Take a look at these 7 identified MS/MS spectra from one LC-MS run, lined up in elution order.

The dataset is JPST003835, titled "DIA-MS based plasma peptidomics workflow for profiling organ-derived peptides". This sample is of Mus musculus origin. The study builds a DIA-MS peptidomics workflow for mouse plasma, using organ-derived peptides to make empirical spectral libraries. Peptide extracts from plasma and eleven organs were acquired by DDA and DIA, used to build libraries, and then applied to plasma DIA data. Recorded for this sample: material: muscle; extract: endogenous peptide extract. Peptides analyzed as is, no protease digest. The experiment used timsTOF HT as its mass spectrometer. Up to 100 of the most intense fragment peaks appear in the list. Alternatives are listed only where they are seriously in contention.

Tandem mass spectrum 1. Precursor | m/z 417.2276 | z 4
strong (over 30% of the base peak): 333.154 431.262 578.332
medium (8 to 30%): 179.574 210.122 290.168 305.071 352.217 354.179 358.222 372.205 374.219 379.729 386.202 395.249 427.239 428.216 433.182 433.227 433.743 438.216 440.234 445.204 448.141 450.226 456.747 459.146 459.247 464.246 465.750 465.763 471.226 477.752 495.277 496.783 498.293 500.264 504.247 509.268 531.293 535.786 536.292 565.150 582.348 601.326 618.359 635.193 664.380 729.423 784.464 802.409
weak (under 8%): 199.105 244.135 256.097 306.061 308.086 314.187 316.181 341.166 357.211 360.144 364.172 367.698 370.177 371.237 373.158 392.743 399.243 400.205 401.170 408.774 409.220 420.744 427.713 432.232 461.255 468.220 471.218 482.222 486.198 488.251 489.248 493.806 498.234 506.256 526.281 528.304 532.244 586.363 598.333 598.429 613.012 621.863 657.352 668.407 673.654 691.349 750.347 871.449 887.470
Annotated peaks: y4 431.262, y5 +F 578.332, b5 488.251, b6 +L 601.326, b7 +K 729.423, b10 2+ +SGG 465.750, b11 2+ +S 509.268, y3-NH3 357.211, b2-NH3 199.105, b5-NH3 471.218, b10-H2O 2+ 456.747, b11-H2O 2+ 500.264, b12-H2O 2+ 535.786, internal FGQ 333.154, internal SGQL 386.202, b12-H2O 2+ M+1 536.292
Leading candidate: KSSGQLKSGGSAFGQVK
Probability correct: 90%
Formula: C71H120N22O24
Precursor mass error: -2.0 ppm
Share of listed intensity explained: 29%
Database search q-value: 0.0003
Observed mass: 1664.881 Da

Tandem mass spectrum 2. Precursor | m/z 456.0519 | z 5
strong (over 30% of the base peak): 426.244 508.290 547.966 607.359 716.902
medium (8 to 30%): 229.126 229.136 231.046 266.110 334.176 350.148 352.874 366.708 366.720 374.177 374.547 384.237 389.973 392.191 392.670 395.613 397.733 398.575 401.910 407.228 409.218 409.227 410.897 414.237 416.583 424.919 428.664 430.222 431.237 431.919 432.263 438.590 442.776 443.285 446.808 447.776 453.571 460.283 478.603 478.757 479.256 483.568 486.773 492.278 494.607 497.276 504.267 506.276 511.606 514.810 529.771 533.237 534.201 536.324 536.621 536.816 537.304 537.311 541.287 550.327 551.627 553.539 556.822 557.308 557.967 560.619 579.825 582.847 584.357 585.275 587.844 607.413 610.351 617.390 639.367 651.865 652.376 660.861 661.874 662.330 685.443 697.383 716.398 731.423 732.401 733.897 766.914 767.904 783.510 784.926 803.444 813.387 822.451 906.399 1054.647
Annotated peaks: y3 +YAR 409.218, y4 +V 508.290, y5 +V 607.359, y7 2+ +DH 430.222, y8 2+ +P 478.757, b9 2+ 536.816, b10 2+ +F 610.351, b10 3+ 407.228, b11 2+ +T 660.861, b13 2+ +PD 766.914, b13 3+ 511.606, b14 3+ +H 557.308, y2-NH3 229.126, y3-NH3 392.191, b11-H2O 2+ 651.865, internal VYA 334.176, internal PDH 350.148, y8 2+ M+1 479.256
Leading candidate: TSRDKLRKSFTPDHVVYAR
Probability correct: 90%
Formula: C100H162N32O29
Precursor mass error: +2.0 ppm
Share of listed intensity explained: 26%
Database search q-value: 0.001
Observed mass: 2275.223 Da

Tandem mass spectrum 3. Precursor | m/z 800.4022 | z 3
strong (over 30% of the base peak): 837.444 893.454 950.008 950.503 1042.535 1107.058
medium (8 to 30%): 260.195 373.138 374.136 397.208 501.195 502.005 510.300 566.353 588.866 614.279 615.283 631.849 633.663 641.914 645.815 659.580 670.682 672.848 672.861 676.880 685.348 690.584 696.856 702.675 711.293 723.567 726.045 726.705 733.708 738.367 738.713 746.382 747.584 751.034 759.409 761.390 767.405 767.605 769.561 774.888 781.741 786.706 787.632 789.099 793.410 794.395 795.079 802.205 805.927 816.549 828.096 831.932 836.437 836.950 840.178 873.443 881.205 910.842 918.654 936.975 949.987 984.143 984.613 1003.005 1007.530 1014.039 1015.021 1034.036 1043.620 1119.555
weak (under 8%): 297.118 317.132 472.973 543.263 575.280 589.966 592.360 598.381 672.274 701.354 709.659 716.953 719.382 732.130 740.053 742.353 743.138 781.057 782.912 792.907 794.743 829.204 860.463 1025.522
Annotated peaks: y3 +KSY 397.208, y4 +L 510.300, y13 2+ 719.382, y14 2+ +F 792.907, y15 2+ +S 836.437, y16 2+ +N 893.454, y17 2+ +L 950.008, y18 2+ +Q 1014.039, y19 2+ +G 1042.535, y20 2+ +E 1107.058, b4 373.138, b5 +Q 501.195, b6 +L 614.279, y19-NH3 2+ 1034.036, b7-NH3 711.293, parent-H2O 3+ 794.395, y14 2+ M+1 793.410, y17 2+ M+1 950.503
Leading candidate: GEEGQLNSFSQLKSQGAQLKSY
Probability correct: 90%
Formula: C103H163N29O37
Precursor mass error: +3.5 ppm
Share of listed intensity explained: 36%
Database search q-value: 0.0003
Observed mass: 2398.185 Da

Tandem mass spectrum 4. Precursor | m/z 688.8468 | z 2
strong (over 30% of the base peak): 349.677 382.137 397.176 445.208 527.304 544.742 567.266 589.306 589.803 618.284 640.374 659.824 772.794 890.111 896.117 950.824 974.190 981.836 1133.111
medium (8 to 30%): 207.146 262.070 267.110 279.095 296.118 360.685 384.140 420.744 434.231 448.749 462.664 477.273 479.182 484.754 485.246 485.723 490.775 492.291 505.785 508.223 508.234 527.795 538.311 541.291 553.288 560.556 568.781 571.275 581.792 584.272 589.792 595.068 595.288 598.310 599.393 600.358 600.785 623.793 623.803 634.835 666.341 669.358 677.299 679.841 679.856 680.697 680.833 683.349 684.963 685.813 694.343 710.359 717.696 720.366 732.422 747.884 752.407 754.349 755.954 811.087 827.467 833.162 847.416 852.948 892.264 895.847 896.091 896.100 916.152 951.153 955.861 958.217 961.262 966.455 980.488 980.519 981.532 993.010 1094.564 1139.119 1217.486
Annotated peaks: y3 +TNY 397.176, b2 +HE 267.110, b3 +D 382.137, b4 +P 479.182, b6 +KF 754.349, b8 +LI 980.519, b9 2+ +T 541.291, b10 2+ +N 598.310, y2-NH3 279.095, y6-H2O 752.407, b10-H2O 2+ 589.306, b10-NH3 2+ 589.792, parent-H2O 2+ 679.841
Leading candidate: HEDPKFLITNY
Probability correct: 99%
Formula: C64H93N15O19
Precursor mass error: +1.3 ppm
Share of listed intensity explained: 16%
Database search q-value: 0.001
Observed mass: 1375.679 Da

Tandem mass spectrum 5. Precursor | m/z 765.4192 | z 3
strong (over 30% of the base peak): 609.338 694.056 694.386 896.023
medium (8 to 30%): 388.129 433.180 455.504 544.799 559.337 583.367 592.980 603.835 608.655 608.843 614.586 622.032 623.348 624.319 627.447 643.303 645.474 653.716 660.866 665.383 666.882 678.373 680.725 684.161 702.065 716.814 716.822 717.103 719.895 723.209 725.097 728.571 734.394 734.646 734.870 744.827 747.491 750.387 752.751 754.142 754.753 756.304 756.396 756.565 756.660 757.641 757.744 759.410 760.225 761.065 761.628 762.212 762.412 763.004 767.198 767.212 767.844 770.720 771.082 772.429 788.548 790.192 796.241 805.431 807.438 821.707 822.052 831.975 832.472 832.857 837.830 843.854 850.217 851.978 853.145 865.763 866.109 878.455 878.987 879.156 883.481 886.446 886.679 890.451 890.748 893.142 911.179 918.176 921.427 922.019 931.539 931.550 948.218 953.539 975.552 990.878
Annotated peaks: y7 878.455, y10 2+ +KLS 603.835, y14 2+ 831.975, y15 2+ +K 896.023, y16 2+ +A 931.539, y18 3+ +MS 694.056, b4 433.180, b10 2+ 544.799, b11 2+ +K 608.843, b12 2+ +L 665.383, parent-H2O 3+ 759.410, y18 3+ M+1 694.386, y14 2+ M+1 832.472
Leading candidate: VDMSAKSKIQKLSKAMREML
Probability correct: 90%
Formula: C97H176N28O29S3
Precursor mass error: +1.6 ppm
Share of listed intensity explained: 24%
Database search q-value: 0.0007
Observed mass: 2293.236 Da

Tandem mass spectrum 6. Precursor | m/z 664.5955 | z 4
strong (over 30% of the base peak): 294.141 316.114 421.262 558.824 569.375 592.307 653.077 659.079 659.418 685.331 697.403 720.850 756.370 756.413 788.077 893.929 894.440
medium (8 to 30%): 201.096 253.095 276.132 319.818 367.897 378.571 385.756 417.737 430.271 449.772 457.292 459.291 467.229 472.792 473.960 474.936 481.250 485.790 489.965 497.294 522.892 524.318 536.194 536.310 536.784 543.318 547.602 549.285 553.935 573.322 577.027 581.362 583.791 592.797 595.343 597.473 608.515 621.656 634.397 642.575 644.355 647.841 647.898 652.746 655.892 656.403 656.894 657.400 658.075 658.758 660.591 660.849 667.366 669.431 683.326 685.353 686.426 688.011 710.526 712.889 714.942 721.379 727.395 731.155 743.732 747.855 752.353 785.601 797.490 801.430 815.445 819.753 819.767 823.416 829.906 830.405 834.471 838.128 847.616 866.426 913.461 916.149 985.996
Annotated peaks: y2 +FQ 294.141, y5 +KKF 697.403, y6 +H 834.471, y6 2+ 417.737, y9 2+ +SFD 592.307, y11 2+ +AD 685.331, y12 2+ +A 720.850, y13 2+ +A 756.370, y14 2+ +F 829.906, y16 2+ +GA 893.929, y18 2+ +AI 985.996, b3 +AED 316.114, b7 756.413, b22 3+ 788.077, y9-NH3 2+ 583.791, y13-NH3 2+ 747.855, b6-H2O 667.366, y14 2+ M+1 830.405
Leading candidate: AEDIKKAIGAFAAADSFDHKKFFQ
Probability correct: 99%
Formula: C123H183N31O35
Precursor mass error: +1.4 ppm
Share of listed intensity explained: 29%
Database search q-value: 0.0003
Observed mass: 2654.353 Da

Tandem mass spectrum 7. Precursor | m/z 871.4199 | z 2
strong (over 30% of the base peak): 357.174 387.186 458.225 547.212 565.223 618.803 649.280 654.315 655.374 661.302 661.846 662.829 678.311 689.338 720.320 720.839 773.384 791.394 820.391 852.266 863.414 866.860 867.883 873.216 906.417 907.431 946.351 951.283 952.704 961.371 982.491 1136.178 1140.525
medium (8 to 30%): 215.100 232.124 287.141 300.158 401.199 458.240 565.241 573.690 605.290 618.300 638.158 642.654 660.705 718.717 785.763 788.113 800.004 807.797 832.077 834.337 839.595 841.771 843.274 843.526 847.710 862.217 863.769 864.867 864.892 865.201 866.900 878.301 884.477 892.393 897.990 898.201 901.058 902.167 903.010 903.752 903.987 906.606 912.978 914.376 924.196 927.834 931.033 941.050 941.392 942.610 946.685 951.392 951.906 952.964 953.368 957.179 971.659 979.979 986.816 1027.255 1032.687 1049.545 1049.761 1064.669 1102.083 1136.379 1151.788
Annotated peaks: y7 689.338, b6 565.223, b7 +L 678.311, b8 +L 791.394, b9 +D 906.417, b11 +FS 1140.525, y2-NH3 215.100, b6-H2O 547.212, b8-H2O 773.384
Leading candidate: SYGAGELLDFSLADAVN
Probability correct: 90%
Formula: C77H116N18O28
Precursor mass error: +2.6 ppm
Share of listed intensity explained: 14%
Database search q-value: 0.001
Observed mass: 1740.825 Da